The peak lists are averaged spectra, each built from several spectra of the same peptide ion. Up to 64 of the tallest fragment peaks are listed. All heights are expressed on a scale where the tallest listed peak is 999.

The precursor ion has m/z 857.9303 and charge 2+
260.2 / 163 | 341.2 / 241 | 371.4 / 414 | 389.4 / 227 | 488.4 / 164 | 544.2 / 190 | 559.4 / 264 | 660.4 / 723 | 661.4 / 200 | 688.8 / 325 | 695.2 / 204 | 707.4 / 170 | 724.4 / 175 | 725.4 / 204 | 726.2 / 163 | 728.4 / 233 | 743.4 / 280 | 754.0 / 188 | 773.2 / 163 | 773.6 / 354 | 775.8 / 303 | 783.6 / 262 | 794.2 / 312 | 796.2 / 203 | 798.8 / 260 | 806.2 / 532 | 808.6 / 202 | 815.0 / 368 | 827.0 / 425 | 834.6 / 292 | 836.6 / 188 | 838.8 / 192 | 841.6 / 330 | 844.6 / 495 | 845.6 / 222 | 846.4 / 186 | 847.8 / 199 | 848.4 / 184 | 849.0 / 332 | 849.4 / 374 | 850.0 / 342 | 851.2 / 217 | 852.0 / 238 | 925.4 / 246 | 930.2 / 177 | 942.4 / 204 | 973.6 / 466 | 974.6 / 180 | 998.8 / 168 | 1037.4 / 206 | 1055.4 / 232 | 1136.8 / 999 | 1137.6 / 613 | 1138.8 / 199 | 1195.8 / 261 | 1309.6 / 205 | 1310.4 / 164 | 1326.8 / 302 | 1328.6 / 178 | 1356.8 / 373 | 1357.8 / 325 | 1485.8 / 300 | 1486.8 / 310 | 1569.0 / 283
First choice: TQEGYYEAITAVELK
Match confidence: 99%
PTMs: none
Formula: C77H119N17O27
Matched intensity: 45%
Residues whose order the peaks leave open: T1-Q2, G4-Y5, L14-K15
Assigned peaks: 260.2 y2, 389.4 y3, 488.4 y4, 559.4 y5, 660.4 y6, 773.6 y7, 844.6 y8, 973.6 y9, 1136.8 y10, 1356.8 y12, 1485.8 y13, 743.4 y13(2+), 942.4 b8, 1326.8 b12, 341.2 b3-H2O, 724.4 b6-H2O, 725.4 b6-NH3, 925.4 b8-NH3, 1309.6 b12-NH3, 849.4 precursor-H2O(2+), 661.4 y6 iso1, 845.6 y8 iso1, 974.6 y9 iso1, 1310.4 b12-NH3 iso1, 1357.8 y12 iso1, 1486.8 y13 iso1

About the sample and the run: Material from Danio rerio was analysed. Fragmented using CID. MS2 resolution: low (0.5 m/z tolerance).